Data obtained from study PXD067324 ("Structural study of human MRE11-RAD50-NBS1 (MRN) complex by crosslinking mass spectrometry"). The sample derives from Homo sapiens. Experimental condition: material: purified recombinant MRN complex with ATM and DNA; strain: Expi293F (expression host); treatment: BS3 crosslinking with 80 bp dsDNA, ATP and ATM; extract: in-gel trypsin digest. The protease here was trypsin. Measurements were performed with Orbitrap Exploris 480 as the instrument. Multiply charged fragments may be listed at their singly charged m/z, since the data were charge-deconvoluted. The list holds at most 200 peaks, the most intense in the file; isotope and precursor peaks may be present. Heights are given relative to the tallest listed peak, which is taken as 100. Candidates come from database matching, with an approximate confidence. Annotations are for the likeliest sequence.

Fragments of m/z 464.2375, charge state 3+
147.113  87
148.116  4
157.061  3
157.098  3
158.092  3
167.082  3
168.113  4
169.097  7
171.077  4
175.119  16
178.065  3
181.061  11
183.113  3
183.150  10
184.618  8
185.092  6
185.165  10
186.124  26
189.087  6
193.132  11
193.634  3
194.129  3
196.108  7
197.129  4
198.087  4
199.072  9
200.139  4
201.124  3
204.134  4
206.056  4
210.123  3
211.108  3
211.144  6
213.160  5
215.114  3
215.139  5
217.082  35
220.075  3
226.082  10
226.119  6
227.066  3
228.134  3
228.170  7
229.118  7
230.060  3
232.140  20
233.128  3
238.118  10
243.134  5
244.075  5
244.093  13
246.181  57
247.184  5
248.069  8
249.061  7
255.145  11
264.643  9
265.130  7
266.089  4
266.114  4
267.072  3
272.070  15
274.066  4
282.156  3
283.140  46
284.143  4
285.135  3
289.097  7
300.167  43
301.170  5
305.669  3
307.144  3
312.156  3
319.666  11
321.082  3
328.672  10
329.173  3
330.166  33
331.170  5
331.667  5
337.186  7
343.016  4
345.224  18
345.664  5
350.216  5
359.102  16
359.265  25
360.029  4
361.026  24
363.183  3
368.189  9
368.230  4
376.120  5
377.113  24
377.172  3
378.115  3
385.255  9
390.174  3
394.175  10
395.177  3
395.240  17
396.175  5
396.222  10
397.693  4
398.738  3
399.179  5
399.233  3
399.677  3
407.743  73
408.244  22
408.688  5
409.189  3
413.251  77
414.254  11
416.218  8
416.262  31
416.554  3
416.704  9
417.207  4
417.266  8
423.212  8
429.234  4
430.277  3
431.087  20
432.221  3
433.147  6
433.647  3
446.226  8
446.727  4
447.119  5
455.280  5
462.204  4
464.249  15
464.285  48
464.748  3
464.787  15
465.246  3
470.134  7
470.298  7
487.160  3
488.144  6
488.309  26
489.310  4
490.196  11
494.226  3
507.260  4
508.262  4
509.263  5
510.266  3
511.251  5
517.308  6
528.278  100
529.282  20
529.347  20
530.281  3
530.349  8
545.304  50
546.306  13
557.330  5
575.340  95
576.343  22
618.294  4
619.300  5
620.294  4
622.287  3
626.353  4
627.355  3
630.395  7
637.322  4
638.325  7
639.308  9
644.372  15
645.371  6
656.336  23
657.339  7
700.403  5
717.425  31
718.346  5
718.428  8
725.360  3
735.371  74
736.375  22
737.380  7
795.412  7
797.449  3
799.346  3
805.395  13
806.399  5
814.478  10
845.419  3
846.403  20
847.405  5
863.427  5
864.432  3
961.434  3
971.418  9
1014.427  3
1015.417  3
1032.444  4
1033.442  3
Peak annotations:
528.28 b4
575.34 y5
147.11 y1
413.25 b3
735.37 y6
246.18 y2
283.14 b2-NH3
300.17 b2
217.08 internal-SE
330.17 internal-SEI
488.31 y4
186.12 b1
359.27 y3
377.11 internal-C[+57.0215]SE
656.34 b5
736.38 y6 isotope
576.34 y5 isotope
846.40 y7-NH3
529.28 b4 isotope
395.24 b3-H2O
359.10 internal-C[+57.0215]SE-H2O
244.09 internal-DQ
319.67 b5-H2O++
490.20 internal-C[+57.0215]SEI
414.25 b3 isotope
396.22 b3-NH3
185.17 internal-IV-CO
328.67 b5++
639.31 b5-NH3
199.07 internal-SE-H2O
385.26 a3
368.19 y6++
264.64 b4++
423.21 y7-H2O++
248.07 internal-C[+57.0215]S
657.34 b5 isotope
289.10 internal-QC[+57.0215]
228.17 y2-H2O
737.38 y6 2nd isotope
638.33 b5-H2O
229.12 internal-ID
470.30 y4-H2O
189.09 internal-SE-CO
215.14 internal-EI-CO
213.16 internal-IV
718.35 y6-NH3
331.17 internal-SEI isotope
863.43 y7
247.18 y2 isotope
408.69 b6++
511.25 b4-NH3
847.41 y7-NH3 isotope
557.33 y5-H2O
301.17 b2 isotope
243.13 internal-EI
200.14 internal-NI-CO
1032.44 b8
489.31 y4 isotope
429.23 internal-SEIV
284.14 b2-NH3 isotope
148.12 y1 isotope
432.22 y7++
312.16 internal-SEI-H2O
864.43 y7 isotope
230.06 internal-C[+57.0215]S-H2O
329.17 b5++ isotope
228.13 internal-NI
961.43 y8-NH3
378.12 internal-C[+57.0215]SE isotope
799.35 b6-NH3
409.19 b6++ isotope
845.42 y7-H2O
530.28 b4 2nd isotope
201.12 internal-ID-CO
1014.43 b8-H2O
282.16 b2-H2O
1033.44 b8 isotope
1015.42 b8-NH3
220.08 internal-C[+57.0215]S-CO
Peptide call: [+57.0215]-KNIDQC[+57.0215]SEIVK, tentative / K[+57.0215]NIDQC[+57.0215]SEIVK, speculative
The site of the modification is ambiguous.
Species: Homo sapiens | Measured neutral mass: 1389.691 Da